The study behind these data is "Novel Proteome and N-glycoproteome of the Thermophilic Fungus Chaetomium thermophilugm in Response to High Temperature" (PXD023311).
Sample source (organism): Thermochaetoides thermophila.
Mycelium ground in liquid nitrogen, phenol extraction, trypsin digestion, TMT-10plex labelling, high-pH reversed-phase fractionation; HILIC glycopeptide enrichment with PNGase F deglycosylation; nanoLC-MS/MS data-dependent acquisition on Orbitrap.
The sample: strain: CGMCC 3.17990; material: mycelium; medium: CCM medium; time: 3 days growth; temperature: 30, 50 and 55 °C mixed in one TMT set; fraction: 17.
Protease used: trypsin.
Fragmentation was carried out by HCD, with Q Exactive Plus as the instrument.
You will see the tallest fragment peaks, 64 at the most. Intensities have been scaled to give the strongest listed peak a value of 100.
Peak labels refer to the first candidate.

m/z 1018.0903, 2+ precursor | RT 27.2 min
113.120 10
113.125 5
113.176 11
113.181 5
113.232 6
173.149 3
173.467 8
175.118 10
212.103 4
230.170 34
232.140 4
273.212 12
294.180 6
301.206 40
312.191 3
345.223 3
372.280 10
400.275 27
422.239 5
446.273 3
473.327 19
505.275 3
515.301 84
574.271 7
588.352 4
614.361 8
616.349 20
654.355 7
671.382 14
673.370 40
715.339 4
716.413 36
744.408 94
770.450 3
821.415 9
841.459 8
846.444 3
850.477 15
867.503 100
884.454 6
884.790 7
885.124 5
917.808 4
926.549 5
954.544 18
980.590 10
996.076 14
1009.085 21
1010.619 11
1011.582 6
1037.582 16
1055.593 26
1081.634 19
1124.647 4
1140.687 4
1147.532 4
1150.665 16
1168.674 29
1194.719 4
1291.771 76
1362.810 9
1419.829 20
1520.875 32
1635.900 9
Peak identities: 175.118: y1, 230.170: tag ion, 232.140: y2, 273.212: a1, 294.180: internal PIT-H2O, 301.206: b1, 312.191: internal PIT, 345.223: y3, 372.280: a2, 400.275: b2, 422.239: internal PVGPA, 446.273: y4, 515.301: b3, 588.352: a4, 614.361: y6, 616.349: b4, 654.355: y7-NH3, 671.382: y7, 673.370: b5, 716.413: a6, 744.408: b6, 770.450: y8, 841.459: b7, 850.477: y9-NH3, 867.503: y9, 926.549: a8, 954.544: b8, 980.590: y10, 1009.085: p-H2O++, 1037.582: b9-H2O, 1055.593: b9, 1081.634: y11, 1140.687: a10, 1150.665: b10-H2O, 1168.674: b10, 1194.719: y12, 1291.771: y13, 1362.810: y14, 1419.829: y15, 1520.875: y16, 1635.900: y17
Shortlist: {"(tmt)-AVDTGAPITIPVGPATLGR": "99%"}
PTMs: a TMT 6/10/11-plex tag on the N-terminus
Error: -0.8 ppm
Matched intensity: 85%
Bonds covered: 17 of 18
Organism: Chaetomium thermophilum